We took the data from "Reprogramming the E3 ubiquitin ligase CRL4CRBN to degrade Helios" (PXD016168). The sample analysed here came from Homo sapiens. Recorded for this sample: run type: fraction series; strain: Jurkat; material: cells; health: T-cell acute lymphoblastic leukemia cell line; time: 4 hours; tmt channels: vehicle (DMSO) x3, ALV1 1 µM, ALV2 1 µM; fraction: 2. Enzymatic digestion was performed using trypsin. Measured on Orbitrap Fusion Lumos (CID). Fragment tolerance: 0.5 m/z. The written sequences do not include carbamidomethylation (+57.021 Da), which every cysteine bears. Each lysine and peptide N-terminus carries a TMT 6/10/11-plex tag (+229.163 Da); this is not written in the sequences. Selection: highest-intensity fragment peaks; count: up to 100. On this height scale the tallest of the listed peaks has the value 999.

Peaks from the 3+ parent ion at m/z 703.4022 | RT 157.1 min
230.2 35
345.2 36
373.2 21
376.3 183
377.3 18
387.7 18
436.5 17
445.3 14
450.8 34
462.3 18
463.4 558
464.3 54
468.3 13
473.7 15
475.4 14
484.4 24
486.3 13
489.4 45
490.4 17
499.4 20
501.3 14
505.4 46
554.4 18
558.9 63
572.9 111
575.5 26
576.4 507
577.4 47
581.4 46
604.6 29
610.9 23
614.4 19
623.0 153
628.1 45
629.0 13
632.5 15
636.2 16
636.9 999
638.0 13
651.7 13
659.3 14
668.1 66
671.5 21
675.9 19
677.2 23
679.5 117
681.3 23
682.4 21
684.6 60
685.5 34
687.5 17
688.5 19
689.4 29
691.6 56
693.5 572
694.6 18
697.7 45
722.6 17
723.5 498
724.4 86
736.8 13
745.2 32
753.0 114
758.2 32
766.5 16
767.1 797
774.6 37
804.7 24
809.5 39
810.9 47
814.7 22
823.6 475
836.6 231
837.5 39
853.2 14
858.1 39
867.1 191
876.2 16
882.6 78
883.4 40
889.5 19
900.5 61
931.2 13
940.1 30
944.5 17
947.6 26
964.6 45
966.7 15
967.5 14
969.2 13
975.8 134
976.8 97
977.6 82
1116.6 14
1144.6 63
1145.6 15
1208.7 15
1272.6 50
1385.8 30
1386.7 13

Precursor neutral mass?
Neutral mass = 3 × (m/z − 1.00728) = 2107.185 Da.

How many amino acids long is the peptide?
Residues: 15.

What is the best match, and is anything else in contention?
{"DRPASGSPFQLFLSK": "confident, 99%"}

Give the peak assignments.
b1 at 345.2 | y1 at 376.3 | y1 isotope at 377.3 | b7²⁺ at 450.8 | y2 at 463.4 | y2 isotope at 464.3 | b9²⁺ at 572.9 | y3 at 576.4 | y3 isotope at 577.4 | b3-NH3 at 581.4 | b10²⁺ at 636.9 | b11²⁺ at 693.5 | y4 at 723.5 | y4 isotope at 724.4 | b12²⁺ at 767.1 | y13²⁺ at 804.7 | b13²⁺ at 823.6 | y5 at 836.6 | y5 isotope at 837.5 | b14²⁺ at 867.1 | b7 at 900.5 | y6-NH3 at 947.6 | y6 at 964.6 | b9 at 1144.6 | b9 isotope at 1145.6 | y8 at 1208.7 | b10 at 1272.6 | b11 at 1385.8 | b11 isotope at 1386.7

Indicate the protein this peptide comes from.
E3 ubiquitin-protein ligase UHRF1 (UHRF1, Q96T88), residues 703 to 717.